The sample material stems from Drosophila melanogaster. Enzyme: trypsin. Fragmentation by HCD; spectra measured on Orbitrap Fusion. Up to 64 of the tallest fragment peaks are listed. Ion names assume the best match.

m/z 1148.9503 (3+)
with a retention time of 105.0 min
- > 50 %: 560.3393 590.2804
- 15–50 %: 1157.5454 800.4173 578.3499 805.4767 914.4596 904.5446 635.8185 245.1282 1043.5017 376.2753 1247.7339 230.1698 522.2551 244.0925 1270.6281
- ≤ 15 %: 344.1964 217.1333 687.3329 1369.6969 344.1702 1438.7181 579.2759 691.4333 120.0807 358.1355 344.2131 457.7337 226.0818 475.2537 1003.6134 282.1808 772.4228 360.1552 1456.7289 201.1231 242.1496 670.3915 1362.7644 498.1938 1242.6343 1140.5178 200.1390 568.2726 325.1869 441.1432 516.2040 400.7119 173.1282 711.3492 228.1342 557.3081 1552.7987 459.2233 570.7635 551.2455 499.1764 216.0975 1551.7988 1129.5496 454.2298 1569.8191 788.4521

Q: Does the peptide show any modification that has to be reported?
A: Yes. Present: a TMT 6/10/11-plex tag on the N-terminus, oxidation on W25 and a TMT 6/10/11-plex tag on K26.

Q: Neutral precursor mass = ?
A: It comes to 3443.829 Da, via (m/z − 1.00728) × 3.

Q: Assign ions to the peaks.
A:
| m/z | ion |
|---|---|
| 560.3393 | y2-18 |
| 590.2804 | b3 |
| 1157.5454 | b8 |
| 800.4173 | b5 |
| 578.3499 | y2 |
| 805.4767 | y4 |
| 914.4596 | b6 |
| 904.5446 | y5 |
| 245.1282 | internal-PF |
| 1043.5017 | b7 |
| 376.2753 | y1 |
| 1247.7339 | y8 |
| 230.1698 | whole tag |
| 244.0925 | internal-NE |
| 1270.6281 | b9 |
| 344.1964 | internal-PFV |
| 217.1333 | internal-PF-28 |
| 687.3329 | b4 |
| 1369.6969 | b10 |
| 1438.7181 | b11-18 |
| 691.4333 | y3 |
| 120.0807 | imm(F) |
| 358.1355 | internal-NEN |
| 344.2131 | b1 |
| 226.0818 | internal-NE-18 |
| 475.2537 | b2 |
| 1003.6134 | y6 |
| 772.4228 | a5 |
| 360.1552 | internal-DPF |
| 1456.7289 | b11 |
| 201.1231 | internal-SL |
| 242.1496 | internal-LQ |
| 670.3915 | internal-PFVVNI |
| 1362.7644 | y9 |
| 1242.6343 | a9 |
| 1140.5178 | b8-17 |
| 200.1390 | internal-LN-28 |
| 568.2726 | internal-PLNEN |
| 325.1869 | internal-PLN |
| 173.1282 | internal-SL-28 |
| 228.1342 | internal-LN |
| 557.3081 | internal-PFVVN |
| 1552.7987 | b12-17 |
| 459.2233 | internal-DPFV |
| 216.0975 | internal-SQ |
| 1551.7988 | b12-18 |
| 1129.5496 | a8 |
| 454.2298 | internal-PLNE |
| 1569.8191 | b12 |
| 788.4521 | y4-17 |

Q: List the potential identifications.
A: (+229.16)-NMDPLNENIVSLLQGSQDPFVVNIW(+15.99)K(+229.16)
Est. probability: 0.90
Other candidates: none found